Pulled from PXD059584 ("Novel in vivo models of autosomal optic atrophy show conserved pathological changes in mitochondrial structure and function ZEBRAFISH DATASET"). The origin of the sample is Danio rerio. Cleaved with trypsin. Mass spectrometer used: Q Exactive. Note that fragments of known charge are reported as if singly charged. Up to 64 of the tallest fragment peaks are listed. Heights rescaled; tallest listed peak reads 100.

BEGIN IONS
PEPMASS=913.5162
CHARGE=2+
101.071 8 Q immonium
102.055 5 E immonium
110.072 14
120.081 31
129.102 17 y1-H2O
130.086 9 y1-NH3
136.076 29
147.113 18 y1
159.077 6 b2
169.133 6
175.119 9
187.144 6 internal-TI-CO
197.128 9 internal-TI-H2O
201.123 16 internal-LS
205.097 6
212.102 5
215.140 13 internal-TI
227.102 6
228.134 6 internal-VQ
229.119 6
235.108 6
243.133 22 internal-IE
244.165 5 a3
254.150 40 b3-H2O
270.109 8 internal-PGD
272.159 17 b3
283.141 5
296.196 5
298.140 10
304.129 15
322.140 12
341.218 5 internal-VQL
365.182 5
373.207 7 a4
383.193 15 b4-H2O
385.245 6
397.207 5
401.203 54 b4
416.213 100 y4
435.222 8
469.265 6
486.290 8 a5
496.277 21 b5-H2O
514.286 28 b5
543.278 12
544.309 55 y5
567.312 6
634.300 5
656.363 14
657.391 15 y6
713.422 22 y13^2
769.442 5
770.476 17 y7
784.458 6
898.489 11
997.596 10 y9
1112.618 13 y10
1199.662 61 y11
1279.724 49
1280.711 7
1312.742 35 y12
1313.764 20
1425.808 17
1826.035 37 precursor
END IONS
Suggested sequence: GTIEILSDVQLIKPGDK (confidence 0.99)
Mods: none | Calculated monoisotopic mass: 1825.0197 Da | Precursor error: -1.0 ppm | Bond coverage: 12 of 16 | Source protein: Large ribosomal subunit protein uL10 (rplp0, Q9PV90) | Species: Danio rerio | Precursor neutral mass: 1825.018 Da